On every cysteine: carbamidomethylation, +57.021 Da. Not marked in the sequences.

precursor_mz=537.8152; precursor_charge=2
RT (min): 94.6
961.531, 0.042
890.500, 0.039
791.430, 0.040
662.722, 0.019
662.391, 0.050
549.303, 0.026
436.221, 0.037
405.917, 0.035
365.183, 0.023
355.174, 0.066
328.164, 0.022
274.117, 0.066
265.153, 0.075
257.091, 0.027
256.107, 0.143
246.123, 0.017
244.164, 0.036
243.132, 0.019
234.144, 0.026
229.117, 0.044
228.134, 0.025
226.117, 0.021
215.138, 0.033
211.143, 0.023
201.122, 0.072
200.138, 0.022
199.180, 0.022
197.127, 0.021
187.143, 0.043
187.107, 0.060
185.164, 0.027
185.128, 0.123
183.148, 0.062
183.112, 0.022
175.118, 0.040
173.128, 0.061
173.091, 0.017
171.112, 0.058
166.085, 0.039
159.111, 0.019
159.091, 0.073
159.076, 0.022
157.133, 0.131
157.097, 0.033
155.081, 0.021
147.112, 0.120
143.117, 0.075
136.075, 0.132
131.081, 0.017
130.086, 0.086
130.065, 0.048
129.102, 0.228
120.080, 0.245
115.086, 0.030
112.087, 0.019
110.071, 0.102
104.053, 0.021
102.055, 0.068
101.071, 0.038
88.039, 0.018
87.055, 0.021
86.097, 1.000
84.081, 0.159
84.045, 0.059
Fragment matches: 86.10 is L/I immonium | 129.10 is y1-H2O | 84.08 is K-NH3 immonium | 157.13 is a2 | 185.13 is b2 | 147.11 is y1 | 130.09 is y1-NH3 | 102.06 is E immonium | 84.05 is E-H2O immonium | 662.39 is y6 | 961.53 is y9 | 791.43 is y7 | 890.50 is y8 | 436.22 is y4 | 234.14 is y2 | 549.30 is y5 | 365.18 is y3 | 104.05 is M immonium
Candidate peptides:
1. LAVELLAMSK [50%]
2. IAVELLAMSK [50%]
I/L variants: identical fragment masses.
Precursor neutral mass: 1073.616 Da

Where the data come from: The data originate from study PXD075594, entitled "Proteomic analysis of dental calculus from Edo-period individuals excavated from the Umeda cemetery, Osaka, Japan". Conditions of this sample: organism: Homo sapiens; material: dental calculus (archaeological). Cleaved with trypsin. How were the spectra acquired? On Q Exactive Plus, using HCD.